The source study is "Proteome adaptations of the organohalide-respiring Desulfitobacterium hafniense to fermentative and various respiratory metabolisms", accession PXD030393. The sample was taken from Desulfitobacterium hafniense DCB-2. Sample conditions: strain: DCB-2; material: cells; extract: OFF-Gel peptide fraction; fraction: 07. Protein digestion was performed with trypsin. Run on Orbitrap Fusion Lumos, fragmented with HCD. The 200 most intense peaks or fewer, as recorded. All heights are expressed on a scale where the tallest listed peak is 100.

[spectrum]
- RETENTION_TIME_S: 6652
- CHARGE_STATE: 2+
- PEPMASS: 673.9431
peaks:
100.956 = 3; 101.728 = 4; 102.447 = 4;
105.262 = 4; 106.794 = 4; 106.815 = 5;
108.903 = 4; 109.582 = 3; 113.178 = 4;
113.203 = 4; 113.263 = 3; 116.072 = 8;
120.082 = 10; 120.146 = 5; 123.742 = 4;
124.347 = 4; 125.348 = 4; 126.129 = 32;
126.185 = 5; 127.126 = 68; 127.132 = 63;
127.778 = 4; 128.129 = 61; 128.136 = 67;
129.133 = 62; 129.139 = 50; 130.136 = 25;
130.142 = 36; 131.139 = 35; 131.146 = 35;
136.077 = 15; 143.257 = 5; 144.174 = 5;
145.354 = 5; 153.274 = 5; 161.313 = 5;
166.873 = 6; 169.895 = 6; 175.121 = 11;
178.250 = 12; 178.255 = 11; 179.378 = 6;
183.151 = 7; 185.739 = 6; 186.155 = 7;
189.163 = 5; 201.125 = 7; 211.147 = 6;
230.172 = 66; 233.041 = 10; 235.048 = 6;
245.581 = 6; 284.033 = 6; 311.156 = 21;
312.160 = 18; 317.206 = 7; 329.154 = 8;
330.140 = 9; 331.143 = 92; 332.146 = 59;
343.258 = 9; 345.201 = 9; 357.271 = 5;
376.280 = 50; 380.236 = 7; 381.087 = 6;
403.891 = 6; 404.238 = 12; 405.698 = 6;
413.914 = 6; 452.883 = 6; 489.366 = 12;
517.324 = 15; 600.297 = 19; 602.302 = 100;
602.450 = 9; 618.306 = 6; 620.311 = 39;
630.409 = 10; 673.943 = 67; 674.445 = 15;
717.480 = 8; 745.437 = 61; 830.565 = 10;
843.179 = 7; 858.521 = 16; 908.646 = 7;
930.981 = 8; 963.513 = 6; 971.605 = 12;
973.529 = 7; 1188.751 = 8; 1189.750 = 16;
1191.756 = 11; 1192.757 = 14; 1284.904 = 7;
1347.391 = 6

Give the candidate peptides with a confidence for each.
(+229.16)-SSLLDLIK(+229.16) (prob. 99%)

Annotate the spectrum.
126.129 is reporter; 127.126 is reporter; 127.132 is reporter; 128.129 is reporter; 128.136 is reporter; 129.133 is reporter; 129.139 is reporter; 130.136 is reporter; 130.142 is reporter; 131.139 is reporter; 131.146 is reporter; 230.172 is intact tag; 317.206 is b1; 376.280 is y1; 404.238 is b2; 489.366 is y2; 517.324 is b3; 602.450 is y3; 630.409 is b4; 673.943 is prec(2+); 674.445 is prec(2+) M+1; 717.480 is y4; 745.437 is b5; 830.565 is y5; 858.521 is b6; 971.605 is b7

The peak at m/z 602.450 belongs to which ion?
It is y3 at m/z 602.450: the last 3 residues (LIK), charge 1+.